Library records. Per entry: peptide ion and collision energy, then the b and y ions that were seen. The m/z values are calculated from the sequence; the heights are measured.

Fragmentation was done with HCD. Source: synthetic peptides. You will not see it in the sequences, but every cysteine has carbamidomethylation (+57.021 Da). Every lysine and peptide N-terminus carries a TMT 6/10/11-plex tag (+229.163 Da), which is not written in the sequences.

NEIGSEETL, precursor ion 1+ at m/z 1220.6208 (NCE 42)
233.1496 [0.01] [y2]
344.2131 [0.81] [b1]
473.2557 [1.00] [b2]
586.3398 [0.14] [b3]
643.3613 [0.14] [b4]
730.3933 [0.07] [b5]
859.4359 [0.04] [b6]

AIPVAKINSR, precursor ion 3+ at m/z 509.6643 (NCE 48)
175.1190 [0.24] [y1]
262.1510 [0.07] [y2]
301.2073 [1.00] [b1]
376.1939 [0.06] [y3]
414.2914 [0.74] [b2]
423.7716 [0.01] [y5^2]
459.2901 [0.02] [y6^2]
489.2780 [0.06] [y4]
508.8243 [0.02] [y7^2]
511.3441 [0.02] [b3]
519.8574 [0.10] [b6^2]
557.3507 [0.18] [y8^2]
610.4125 [0.07] [b4]
613.8928 [0.01] [y9^2]
681.4497 [0.04] [b5]
846.5359 [0.01] [y5]
917.5730 [0.02] [y6]
1016.6414 [0.02] [y7]
1113.6942 [0.08] [y8]

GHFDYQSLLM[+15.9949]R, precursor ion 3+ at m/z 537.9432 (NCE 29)
175.1190 [0.04] [y1]
212.6289 [0.03] [b2^2]
286.1631 [0.08] [b3^2]
322.1544 [0.03] [y2]
343.6766 [1.00] [b4^2]
382.2102 [0.02] [y6^2]
424.2506 [0.34] [b2]
425.2083 [0.25] [b5^2]
435.2384 [0.18] [y3]
489.2375 [0.32] [b6^2]
532.7536 [0.12] [b7^2]
548.3225 [0.12] [y4]
635.3545 [0.43] [y5]
686.3459 [0.31] [b4]
763.4131 [0.15] [y6]
849.4092 [0.14] [b5]
926.4764 [0.10] [y7]
1041.5034 [0.03] [y8]

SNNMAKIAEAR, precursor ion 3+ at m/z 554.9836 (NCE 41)
175.1190 [0.86] [y1]
246.1561 [1.00] [y2]
317.2022 [0.12] [b1]
375.1987 [0.05] [y3]
431.2452 [0.16] [b2]
446.2358 [0.12] [y4]
458.7925 [0.03] [y6^2]
545.2881 [0.38] [b3]
552.8154 [0.69] [b6^2]
559.3198 [0.13] [y5]
559.8313 [0.10] [y8^2]
609.3575 [0.27] [b7^2]
616.8528 [0.08] [y9^2]
644.8760 [0.24] [b8^2]
673.8742 [0.07] [y10^2]
676.3286 [0.17] [b4]
709.3973 [0.32] [b9^2]
744.9159 [0.23] [b10^2]
747.3657 [0.20] [b5]
916.5778 [0.04] [y6]
987.6149 [0.06] [y7]
1232.6982 [0.04] [y9]

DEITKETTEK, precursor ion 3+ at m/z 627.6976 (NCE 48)
345.1971 [0.85] [b1]
376.2757 [0.61] [y1]
474.2397 [1.00] [b2]
505.3183 [0.21] [y2]
523.3184 [0.06] [b5^2]
587.3238 [0.36] [b3]
587.8396 [0.07] [b6^2]
606.3660 [0.18] [y3]
647.8846 [0.03] [y7^2]
688.3715 [0.22] [b4]
688.8873 [0.02] [b8^2]
707.4137 [0.22] [y4]
836.4563 [0.12] [y5]

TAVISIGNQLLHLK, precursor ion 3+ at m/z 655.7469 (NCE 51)
313.7130 [0.06] [y3^2]
331.2179 [0.22] [b1]
376.2757 [0.57] [y1]
402.2550 [0.64] [b2]
489.3598 [0.52] [y2]
501.3234 [1.00] [b3]
614.4075 [0.51] [b4]
626.4187 [0.16] [y3]
701.4395 [0.48] [b5]
739.5027 [0.04] [y4]
814.5236 [0.04] [b6]
871.5450 [0.10] [b7]
985.5880 [0.05] [b8]
1113.6465 [0.02] [b9]

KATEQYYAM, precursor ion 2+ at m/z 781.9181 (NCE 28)
150.0583 [0.03] [y1]
221.0954 [0.05] [y2]
384.1588 [0.03] [y3]
444.7814 [0.10] [b4^2]
508.8107 [0.36] [b5^2]
587.4281 [0.03] [b1]
590.3423 [0.86] [b6^2]
671.8740 [1.00] [b7^2]
707.3926 [0.78] [b8^2]
759.5129 [0.01] [b3]
888.5555 [0.03] [b4]
1016.6141 [0.04] [b5]
1179.6774 [0.05] [b6]
1342.7407 [0.01] [b7]